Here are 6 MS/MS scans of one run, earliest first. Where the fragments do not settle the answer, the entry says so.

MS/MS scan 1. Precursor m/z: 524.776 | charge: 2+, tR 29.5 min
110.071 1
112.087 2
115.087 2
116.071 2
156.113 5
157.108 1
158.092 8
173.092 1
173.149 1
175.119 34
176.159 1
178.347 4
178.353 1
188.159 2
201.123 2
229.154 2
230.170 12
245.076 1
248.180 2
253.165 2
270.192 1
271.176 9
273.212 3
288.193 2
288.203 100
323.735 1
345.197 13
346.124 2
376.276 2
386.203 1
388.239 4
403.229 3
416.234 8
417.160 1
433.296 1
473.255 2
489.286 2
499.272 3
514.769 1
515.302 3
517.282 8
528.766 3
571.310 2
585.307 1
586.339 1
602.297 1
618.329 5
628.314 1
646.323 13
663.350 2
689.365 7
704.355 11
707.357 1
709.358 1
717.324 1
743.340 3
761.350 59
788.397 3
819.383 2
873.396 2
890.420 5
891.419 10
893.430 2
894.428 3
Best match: [TMT6plex]-DATEDLR
Certainty: probable, 90%
Chemical formula: C40[13C]4H74N11[15N]O17
Bonds covered: 6 of 6
Ions assigned: 288.203 is y2; 761.350 is b5; 175.119 is y1; 345.197 is b1; 646.323 is b4; 230.170 is whole tag; 704.355 is y6; 271.176 is y2-17; 517.282 is b3; 416.234 is b2; 158.092 is y1-17; 618.329 is a4; 388.239 is a2; 403.229 is y3; 743.340 is b5-18; 499.272 is b3-18; 489.286 is a3; 112.087 is imm(R-17); 346.124 is int. TED; 173.092 is int. AT; 386.203 is y3-17; 270.192 is y2-18; 245.076 is int. ED; 157.108 is y1-18; 628.314 is b4-18; 417.160 is int. ATED

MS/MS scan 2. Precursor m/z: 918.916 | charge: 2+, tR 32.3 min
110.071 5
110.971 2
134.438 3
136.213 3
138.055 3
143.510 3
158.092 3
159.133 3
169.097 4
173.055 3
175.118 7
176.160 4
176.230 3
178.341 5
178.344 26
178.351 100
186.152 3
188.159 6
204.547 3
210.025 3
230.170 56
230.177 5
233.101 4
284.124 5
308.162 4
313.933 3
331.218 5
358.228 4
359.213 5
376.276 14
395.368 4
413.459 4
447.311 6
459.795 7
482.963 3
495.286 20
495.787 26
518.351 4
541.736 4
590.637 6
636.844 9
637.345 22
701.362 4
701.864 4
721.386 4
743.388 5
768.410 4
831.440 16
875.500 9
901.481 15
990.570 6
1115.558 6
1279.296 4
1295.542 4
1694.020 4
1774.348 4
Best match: no peptide assigned

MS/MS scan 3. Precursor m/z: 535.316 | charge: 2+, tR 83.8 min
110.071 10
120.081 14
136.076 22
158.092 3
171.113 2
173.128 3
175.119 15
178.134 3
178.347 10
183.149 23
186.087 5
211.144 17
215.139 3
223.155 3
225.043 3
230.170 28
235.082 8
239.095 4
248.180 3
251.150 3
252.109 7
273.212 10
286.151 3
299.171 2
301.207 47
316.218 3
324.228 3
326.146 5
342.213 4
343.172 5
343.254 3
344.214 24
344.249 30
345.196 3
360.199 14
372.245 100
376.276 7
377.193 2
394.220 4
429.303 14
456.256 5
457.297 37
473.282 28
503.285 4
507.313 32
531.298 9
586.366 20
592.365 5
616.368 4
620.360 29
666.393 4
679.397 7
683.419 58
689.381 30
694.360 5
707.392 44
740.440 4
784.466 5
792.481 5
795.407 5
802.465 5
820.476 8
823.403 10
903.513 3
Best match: not identified
Seems to contain ions of: [TMT6plex]-NIYSLTPLLGQR [z=3] - 175.119 is y1; 360.199 is y3; 457.297 is b2; 473.282 is y4; 586.366 is y5; 620.360 is b3; 683.419 is y6; 707.392 is b4; 784.466 is y7; 820.476 is b5

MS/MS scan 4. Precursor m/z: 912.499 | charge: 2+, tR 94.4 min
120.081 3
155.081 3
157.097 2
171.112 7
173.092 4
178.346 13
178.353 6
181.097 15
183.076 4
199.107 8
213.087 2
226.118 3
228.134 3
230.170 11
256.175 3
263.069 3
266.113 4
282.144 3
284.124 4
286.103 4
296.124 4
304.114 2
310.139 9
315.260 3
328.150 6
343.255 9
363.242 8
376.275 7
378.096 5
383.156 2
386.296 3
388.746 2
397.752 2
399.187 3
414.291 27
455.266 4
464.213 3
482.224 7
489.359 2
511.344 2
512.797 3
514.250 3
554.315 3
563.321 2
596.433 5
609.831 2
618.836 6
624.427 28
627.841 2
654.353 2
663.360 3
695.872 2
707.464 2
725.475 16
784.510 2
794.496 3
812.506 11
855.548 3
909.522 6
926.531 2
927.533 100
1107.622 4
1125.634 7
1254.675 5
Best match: no reliable match

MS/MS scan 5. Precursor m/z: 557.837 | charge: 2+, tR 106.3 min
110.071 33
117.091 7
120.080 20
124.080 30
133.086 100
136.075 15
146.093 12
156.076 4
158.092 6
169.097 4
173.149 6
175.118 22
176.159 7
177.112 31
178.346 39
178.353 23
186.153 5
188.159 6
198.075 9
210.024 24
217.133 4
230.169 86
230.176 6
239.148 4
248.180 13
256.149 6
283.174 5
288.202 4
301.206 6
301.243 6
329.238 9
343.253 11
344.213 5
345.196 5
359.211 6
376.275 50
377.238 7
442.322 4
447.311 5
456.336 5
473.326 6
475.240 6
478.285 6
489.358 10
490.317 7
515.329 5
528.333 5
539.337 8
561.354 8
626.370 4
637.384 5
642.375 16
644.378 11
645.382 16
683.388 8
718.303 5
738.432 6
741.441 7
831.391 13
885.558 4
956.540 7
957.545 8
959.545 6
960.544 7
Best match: unassigned

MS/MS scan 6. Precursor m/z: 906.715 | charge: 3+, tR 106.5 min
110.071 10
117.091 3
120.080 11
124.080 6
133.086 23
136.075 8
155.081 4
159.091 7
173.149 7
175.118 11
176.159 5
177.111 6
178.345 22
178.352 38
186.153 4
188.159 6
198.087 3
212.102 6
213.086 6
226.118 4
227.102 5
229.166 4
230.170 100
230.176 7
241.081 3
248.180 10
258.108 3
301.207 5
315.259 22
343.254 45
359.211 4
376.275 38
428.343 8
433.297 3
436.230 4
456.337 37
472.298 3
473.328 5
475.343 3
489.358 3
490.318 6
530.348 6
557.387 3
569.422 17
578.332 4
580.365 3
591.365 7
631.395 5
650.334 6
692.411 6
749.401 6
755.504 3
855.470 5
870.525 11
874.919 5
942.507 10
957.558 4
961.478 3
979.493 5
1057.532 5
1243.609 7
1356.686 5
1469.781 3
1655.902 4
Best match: no peptide assigned

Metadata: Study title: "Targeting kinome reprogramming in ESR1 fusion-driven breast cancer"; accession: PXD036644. The study covers Homo sapiens and Mus musculus. The study profiles proteome, phosphoproteome and enriched kinome of estrogen receptor-positive breast cancer patient-derived xenograft tumors, including ESR1 fusion-driven models, to find kinase reprogramming that could be targeted. Tumors were compared in multiplexed TMT experiments with deep fractionation and by targeted kinobead assays. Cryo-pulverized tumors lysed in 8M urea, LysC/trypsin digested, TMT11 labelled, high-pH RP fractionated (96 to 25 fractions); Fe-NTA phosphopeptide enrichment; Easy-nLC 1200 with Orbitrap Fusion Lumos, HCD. Recorded for this sample: material: patient-derived xenograft tumor; clinical group: ER-positive breast cancer; fraction: 04. enzyme=trypsin. Precursors were fragmented using HCD.